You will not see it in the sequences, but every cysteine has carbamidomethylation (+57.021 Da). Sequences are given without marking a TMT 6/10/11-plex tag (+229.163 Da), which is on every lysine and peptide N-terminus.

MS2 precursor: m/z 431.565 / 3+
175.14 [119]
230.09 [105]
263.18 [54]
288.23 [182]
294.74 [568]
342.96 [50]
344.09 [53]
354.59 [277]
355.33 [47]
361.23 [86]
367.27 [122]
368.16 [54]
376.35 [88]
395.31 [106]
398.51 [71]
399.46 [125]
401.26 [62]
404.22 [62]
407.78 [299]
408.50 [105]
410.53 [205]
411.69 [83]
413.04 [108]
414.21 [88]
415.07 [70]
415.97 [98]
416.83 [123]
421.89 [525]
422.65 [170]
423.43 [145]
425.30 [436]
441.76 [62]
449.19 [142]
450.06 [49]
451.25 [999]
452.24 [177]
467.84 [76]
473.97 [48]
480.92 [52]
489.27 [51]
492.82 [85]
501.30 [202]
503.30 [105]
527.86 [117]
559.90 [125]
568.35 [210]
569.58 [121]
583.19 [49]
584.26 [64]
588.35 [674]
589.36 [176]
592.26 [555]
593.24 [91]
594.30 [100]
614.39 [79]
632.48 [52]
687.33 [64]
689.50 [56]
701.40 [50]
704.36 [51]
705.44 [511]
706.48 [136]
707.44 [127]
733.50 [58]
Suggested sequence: MACIHYLR (confidence 0.99)
Monoisotopic mass: 1291.6732 Da | Cleavages seen: 6 of 7 | Observed mass: 1291.673 Da | Order not fixed by the main ion series: A2-C3
Peak assignments: y1 175.14, y2 288.23, y3 451.25, y4 588.35, y4++ 294.74, y5 701.40, b1 361.23, b3 592.26, b4 705.44, b5++ 421.89, b6++ 503.30, b7++ 559.90, b4-H2O 687.33, a2 404.22, y3 iso1 452.24, y4 iso1 589.36, b3 iso1 593.24, b4 iso1 706.48

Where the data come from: In terms of species, the sample is from Homo sapiens. The proteins had been digested by trypsin. Instrument and fragmentation method: Orbitrap Fusion, CID. Fragment m/z values are accurate only to about 0.5.